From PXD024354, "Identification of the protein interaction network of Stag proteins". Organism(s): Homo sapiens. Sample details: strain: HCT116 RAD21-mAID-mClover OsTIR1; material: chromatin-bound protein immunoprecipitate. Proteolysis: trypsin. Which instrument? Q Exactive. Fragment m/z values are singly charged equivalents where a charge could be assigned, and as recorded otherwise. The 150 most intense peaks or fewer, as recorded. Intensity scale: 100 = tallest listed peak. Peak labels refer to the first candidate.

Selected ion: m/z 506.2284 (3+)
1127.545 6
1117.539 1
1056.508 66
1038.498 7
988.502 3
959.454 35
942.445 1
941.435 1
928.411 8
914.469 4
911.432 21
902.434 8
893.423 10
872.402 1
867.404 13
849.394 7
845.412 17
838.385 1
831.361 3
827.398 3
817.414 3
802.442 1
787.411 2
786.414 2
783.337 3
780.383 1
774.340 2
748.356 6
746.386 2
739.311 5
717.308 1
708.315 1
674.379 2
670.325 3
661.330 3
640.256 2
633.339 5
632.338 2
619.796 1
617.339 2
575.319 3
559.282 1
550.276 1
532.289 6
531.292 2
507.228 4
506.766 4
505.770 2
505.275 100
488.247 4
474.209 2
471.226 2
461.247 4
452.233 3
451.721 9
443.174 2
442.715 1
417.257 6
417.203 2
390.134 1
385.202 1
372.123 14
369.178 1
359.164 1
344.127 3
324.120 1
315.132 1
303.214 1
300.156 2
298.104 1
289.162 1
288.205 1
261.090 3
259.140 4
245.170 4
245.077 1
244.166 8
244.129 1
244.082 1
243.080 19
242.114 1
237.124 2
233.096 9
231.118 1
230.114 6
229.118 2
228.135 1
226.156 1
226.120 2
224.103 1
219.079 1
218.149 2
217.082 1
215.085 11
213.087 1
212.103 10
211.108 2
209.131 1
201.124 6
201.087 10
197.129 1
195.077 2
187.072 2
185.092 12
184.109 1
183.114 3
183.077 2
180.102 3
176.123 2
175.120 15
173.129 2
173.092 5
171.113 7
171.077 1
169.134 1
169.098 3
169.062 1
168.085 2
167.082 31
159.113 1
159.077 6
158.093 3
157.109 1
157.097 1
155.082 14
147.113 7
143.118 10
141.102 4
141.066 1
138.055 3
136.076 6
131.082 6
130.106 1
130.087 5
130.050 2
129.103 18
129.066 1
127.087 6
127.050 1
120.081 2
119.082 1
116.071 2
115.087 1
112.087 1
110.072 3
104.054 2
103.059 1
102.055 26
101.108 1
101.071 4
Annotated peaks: y1 +K = 147.113; y3(2+) +GG = 131.082; y4 +R = 417.257; y4(2+) = 209.131; y5 +D = 532.289; y6 +E = 661.330; y7 +S = 748.356; y8 +P = 845.412; y9 +G = 902.434; y9(2+) = 451.721; y10 +G = 959.454; y11 +P = 1056.508; y12 +A = 1127.545; b2 +EM = 261.090; b3 +E = 390.134; y1-18 = 129.103; y1-17 = 130.087; y3-17 = 244.129; y8-18 = 827.398; y9-18(2+) = 442.715; y10-18(2+) = 471.226; y11-18 = 1038.498; y13-18(2+) = 619.796; b2-18 = 243.080; b3-18 = 372.123; a1 = 102.055; a2 = 233.096; PG-28 internal = 127.087; AP-28 internal = 141.102; PG internal = 155.082; PS-28 internal = 157.097; PS-18 internal = 167.082; AP internal = 169.098; EA-28 internal = 173.092; EA-18 internal = 183.077; PS internal = 185.092; EA internal = 201.087; PGG internal = 212.103; SE internal = 217.082; GPS-18 internal = 224.103; APG internal = 226.120; GPS internal = 242.114; ED internal = 245.077; imm K = 101.108; imm M = 104.054; imm R-17 = 112.087; a1 iso1 = 103.059; y1-18 iso1 = 130.106; PS-18 internal iso1 = 168.085; b2-18 iso1 = 244.082
Peptide: EMEAPGGPSEDRGGK (0.99)
Molecular formula: C60H97N19O25S
Precursor error: +0.7 ppm
Source protein: pre-mRNA 3' end processing protein WDR33 (WDR33, Q9C0J8)
Residues: 1246-1260
Organism: Homo sapiens
Precursor neutral mass: 1515.663 Da